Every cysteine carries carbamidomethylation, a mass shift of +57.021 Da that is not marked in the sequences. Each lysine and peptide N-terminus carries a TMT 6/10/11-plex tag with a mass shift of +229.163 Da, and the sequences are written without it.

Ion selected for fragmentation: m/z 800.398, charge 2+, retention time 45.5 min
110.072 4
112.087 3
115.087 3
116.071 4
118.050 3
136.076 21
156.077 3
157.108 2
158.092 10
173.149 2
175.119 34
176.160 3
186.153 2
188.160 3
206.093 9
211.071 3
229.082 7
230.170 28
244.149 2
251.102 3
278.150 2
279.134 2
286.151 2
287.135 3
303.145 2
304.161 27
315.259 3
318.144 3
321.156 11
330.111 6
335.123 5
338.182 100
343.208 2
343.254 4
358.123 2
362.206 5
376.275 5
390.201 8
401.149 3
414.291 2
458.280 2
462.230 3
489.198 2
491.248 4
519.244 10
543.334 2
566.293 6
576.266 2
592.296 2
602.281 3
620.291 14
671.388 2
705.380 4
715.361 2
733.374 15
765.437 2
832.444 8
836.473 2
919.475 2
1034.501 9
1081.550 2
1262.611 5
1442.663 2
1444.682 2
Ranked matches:
1. CQ[Deamidated]TLVSDIDYR | 0.99
Chemical formula: C65[13C]4H111N16[15N]O24S; Theoretical neutral mass: 1598.7813 Da; Cleavages seen: 9 of 10; From protein: Nebulin (Neb, A0A571BF58); Protein positions: 4796-4806; Species: Mus musculus
Interpreted peaks:
175.119: y1 +R
338.182: y2 +Y
566.293: y4 +ID
1081.550: y9
390.201: b1 +C
519.244: b2 +Q[Deamidated]
620.291: b3 +T
733.374: b4 +L
832.444: b5 +V
919.475: b6 +S
1034.501: b7 +D
1262.611: b9 +ID
157.108: y1-H2O
158.092: y1-NH3
321.156: y2-NH3
602.281: b3-H2O
715.361: b4-H2O
362.206: a1
491.248: a2
592.296: a3
705.380: a4
112.087: R-NH3 immonium
136.076: Y immonium
230.170: whole tag

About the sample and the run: The biological material was derived from Mus musculus. Sample conditions: strain: C57BL/6 background; material: tibialis anterior muscle; health: mixed: healthy and Duchenne muscular dystrophy models; time: 16 weeks of age; multiplexed genotypes: wild type, mdx, mdx52 (3 mice each); fraction: IEF fraction 16. Digested with trypsin. Measured on Q Exactive (HCD).